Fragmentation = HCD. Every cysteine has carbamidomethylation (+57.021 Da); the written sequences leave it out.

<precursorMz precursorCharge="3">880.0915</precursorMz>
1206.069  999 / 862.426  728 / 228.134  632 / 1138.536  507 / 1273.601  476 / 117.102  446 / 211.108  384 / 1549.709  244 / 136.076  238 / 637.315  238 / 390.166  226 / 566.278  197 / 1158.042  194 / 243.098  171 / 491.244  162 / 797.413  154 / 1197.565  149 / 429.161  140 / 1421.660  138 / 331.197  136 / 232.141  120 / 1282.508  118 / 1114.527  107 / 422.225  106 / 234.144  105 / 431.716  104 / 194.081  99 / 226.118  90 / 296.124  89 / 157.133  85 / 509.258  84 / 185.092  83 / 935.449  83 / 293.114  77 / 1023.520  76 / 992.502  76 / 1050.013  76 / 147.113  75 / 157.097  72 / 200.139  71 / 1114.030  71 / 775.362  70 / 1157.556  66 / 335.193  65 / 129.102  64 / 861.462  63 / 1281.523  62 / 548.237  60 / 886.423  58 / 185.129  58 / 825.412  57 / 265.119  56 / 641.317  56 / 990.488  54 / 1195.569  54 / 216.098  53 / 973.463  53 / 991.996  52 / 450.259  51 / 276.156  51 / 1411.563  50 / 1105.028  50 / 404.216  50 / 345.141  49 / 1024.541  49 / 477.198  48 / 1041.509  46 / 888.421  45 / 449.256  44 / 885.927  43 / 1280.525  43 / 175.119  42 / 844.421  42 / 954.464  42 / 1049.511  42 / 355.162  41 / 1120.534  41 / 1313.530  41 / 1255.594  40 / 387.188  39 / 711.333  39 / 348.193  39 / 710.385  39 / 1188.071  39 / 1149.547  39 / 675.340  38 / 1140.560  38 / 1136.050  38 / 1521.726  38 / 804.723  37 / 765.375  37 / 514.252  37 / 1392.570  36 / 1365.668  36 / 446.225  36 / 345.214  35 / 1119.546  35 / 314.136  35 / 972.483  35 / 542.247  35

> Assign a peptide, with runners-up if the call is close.
VQPSEDIVRPEN(deam)GPEQPQAGSSTSK (confidence 0.99)

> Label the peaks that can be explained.
1206.069	y23++
862.426	y9
228.134	b2
1273.601	y13
211.108	b2-NH3
637.315	y7
566.278	y6
491.244	y5-H2O
1197.565	y23-NH3++
429.161	internal-PSED
1114.527	y21++ 13C
422.225	y4
234.144	y2
431.716	y9++
226.118	internal-QP
296.124	internal-PSE-H2O
509.258	y5
185.092	internal-PS
935.449	y18++
992.502	y19++ 13C
1050.013	y20++ 13C
147.113	y1
157.097	internal-PS-CO
200.139	a2
1114.030	y21++
1157.556	y22++
335.193	y3
129.102	y1-H2O
641.317	internal-PSEDIV
990.488	y10
216.098	internal-AGS
973.463	y10-NH3
991.996	y19++
1105.028	y21-H2O++
404.216	y4-H2O
1024.541	b9
844.421	y9-H2O
1049.511	y20++
355.162	internal-PEQ
1255.594	y13-H2O
765.375	y8
1365.668	b12
314.136	internal-PSE
972.483	y10-H2O
542.247	internal-PSEDI

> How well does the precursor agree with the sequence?
The deviation from the calculated m/z of 880.0912 is +0.3 ppm.

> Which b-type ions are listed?
b2, b9 and b12.